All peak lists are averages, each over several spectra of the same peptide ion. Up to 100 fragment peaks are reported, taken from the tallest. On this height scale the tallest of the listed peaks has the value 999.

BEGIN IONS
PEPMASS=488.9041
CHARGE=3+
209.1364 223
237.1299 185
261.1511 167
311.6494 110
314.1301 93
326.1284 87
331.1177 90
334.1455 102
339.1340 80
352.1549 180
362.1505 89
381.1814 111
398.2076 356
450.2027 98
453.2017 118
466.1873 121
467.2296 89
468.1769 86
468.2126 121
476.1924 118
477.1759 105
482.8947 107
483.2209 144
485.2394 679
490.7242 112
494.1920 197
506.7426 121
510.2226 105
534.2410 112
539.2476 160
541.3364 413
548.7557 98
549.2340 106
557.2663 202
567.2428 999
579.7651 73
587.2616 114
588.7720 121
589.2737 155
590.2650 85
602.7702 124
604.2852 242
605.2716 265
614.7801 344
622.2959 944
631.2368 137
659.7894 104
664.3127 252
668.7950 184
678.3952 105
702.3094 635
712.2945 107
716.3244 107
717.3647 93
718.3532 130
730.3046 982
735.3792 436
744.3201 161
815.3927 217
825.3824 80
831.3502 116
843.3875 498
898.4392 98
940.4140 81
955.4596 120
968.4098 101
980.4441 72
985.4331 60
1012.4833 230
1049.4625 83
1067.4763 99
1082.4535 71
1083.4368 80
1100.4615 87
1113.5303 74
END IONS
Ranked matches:
1. HVDTGGYLHSHNK [firm]
Mods: none
Molecular formula: C63H93N21O20
Matched intensity: 79%
Bonds covered: 12 of 12
Stretches of unproven order: none
Peaks accounted for: 209.1364 = a2, 237.1299 = b2, 261.1511 = y2, 311.6494 = y5^2, 331.1177 = internal DTGG, 334.1455 = b3-H2O, 339.1340 = internal SHN, 352.1549 = b3, 362.1505 = internal HSH, 381.1814 = y3-NH3, 398.2076 = y3, 453.2017 = b4, 467.2296 = y4-H2O, 468.2126 = y4-NH3, 476.1924 = internal HSHN, 482.8947 = parent-H2O^3, 483.2209 = parent-NH3^3, 485.2394 = y4, 490.7242 = b9^2, 506.7426 = y9^2, 510.2226 = b5, 534.2410 = b10^2, 539.2476 = a6, 548.7557 = y10-NH3^2, 549.2340 = b6-H2O, 557.2663 = y10^2, 567.2428 = b6, 602.7702 = b11^2, 604.2852 = y5-H2O, 605.2716 = y5-NH3, 614.7801 = y11^2, 622.2959 = y5, 659.7894 = b12^2, 664.3127 = y12^2, 702.3094 = a7, 712.2945 = b7-H2O, 717.3647 = y6-H2O, 718.3532 = y6-NH3, 730.3046 = b7, 735.3792 = y6, 815.3927 = a8, 825.3824 = b8-H2O, 843.3875 = b8, 898.4392 = y7, 955.4596 = y8, 980.4441 = b9, 1012.4833 = y9, 1049.4625 = b10-H2O, 1067.4763 = b10, 1113.5303 = y10

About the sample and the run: Organism: Zea mays. The method of fragmentation was CID.